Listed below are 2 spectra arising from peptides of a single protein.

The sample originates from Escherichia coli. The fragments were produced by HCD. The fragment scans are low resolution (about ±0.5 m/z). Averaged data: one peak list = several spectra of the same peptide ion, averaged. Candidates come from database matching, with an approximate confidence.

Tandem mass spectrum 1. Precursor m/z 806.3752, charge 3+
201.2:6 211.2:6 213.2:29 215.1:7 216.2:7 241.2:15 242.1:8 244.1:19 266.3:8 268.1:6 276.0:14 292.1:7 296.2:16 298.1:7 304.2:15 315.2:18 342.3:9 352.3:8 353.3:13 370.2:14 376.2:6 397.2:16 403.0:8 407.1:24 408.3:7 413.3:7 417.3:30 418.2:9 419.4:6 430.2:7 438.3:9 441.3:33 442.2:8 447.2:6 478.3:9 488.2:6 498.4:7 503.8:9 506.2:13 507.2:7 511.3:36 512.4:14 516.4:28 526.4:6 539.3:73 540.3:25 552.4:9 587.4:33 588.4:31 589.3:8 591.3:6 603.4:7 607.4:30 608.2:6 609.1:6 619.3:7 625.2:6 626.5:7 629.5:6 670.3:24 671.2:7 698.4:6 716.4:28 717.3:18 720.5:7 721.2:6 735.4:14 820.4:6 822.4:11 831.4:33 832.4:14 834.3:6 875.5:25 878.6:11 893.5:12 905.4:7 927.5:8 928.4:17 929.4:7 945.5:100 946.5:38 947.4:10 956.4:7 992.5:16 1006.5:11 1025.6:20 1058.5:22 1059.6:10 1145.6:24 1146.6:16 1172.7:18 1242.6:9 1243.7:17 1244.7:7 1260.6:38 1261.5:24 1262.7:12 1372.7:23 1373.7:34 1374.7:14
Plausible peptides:
1. E[Glu->pyro-Glu]LAGWMC[Carbamidomethyl]DVLDSINDEAVIER (confidence 99%)
Ion assignments:
y2: 304.2
y3: 417.3
y4: 516.4
y5: 587.4
y6: 716.4
y7: 831.4
y8: 945.5
y9: 1058.5
y10: 1145.6
y11: 1260.6
y12: 1373.7
b3: 296.2
b4: 353.3
b5: 539.3
b6: 670.3
y6-H2O: 698.4
y8-NH3: 928.4
y11-H2O: 1242.6
a3: 268.1
a5: 511.3
y3 isotope: 418.2
b5 isotope: 540.3
b6 isotope: 671.2
y7 isotope: 832.4
y8-NH3 isotope: 929.4
y8 isotope: 946.5
y9 isotope: 1059.6
y10 isotope: 1146.6
y11 isotope: 1261.5
y12 isotope: 1374.7

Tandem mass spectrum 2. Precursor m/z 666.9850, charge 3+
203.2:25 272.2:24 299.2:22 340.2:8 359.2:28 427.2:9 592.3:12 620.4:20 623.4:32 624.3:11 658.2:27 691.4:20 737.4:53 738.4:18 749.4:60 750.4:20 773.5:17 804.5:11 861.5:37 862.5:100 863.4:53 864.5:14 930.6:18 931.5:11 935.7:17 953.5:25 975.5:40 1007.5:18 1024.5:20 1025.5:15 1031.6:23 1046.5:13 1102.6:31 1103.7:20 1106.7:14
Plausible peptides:
1. Q[Gln->pyro-Glu]EEHIELIASENYTSPR (confidence 99%)
Ion assignments:
y2: 272.2
y3: 359.2
y5: 623.4
y6: 737.4
y8: 953.5
y9: 1024.5
b5: 620.4
b6: 749.4
b7: 862.5
b8: 975.5
b9: 1046.5
y9-NH3: 1007.5
y16-H2O^2+: 935.7
a5: 592.3
y5 isotope: 624.3
y6 isotope: 738.4
b6 isotope: 750.4
b7 isotope: 863.4
y9 isotope: 1025.5

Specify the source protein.
Serine hydroxymethyltransferase (glyA, P0A825).

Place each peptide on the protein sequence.
QEEHIELIASENYTSPR (26-42), ELAGWMCDVLDSINDEAVIER (381-401).

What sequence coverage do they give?
Residue count: 38 covered of 417 total (9%).